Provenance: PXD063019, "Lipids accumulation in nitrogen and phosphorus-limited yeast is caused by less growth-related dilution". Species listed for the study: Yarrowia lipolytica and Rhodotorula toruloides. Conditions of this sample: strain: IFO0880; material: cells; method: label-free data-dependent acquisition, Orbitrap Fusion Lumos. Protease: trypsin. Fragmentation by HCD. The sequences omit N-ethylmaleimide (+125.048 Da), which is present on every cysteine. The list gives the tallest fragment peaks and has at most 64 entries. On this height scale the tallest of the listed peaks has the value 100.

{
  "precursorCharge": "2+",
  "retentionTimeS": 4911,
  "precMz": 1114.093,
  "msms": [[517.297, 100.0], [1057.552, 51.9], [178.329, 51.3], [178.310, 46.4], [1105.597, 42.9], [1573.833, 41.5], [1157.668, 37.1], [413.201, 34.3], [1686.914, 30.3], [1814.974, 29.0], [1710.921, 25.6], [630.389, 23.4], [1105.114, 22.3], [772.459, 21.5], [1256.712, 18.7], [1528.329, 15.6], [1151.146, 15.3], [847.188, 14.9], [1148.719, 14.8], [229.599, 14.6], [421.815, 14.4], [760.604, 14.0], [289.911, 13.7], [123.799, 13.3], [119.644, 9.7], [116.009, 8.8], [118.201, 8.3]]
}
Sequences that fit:
1. LPSN[Deamidated]QLTSEVNTAVAALPSSVK, probability 85%
2. another sequence or form, probability 15%
Mods: deamidation on N4
Elemental formula: C96H163N25O35
Share of listed intensity explained: 62%
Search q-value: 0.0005
Order taken from the database: P2-N4, T7-E9, N11-V14, P18-K22
Matched peaks:
m/z 413.20: b4
m/z 517.30: y5
m/z 630.39: y6
m/z 772.46: y8
m/z 1057.55: y21++
m/z 1105.60: p-NH3++
m/z 1157.67: y12
m/z 1256.71: y13
m/z 1573.83: y16
m/z 1686.91: y17
m/z 1710.92: b17
m/z 1814.97: y18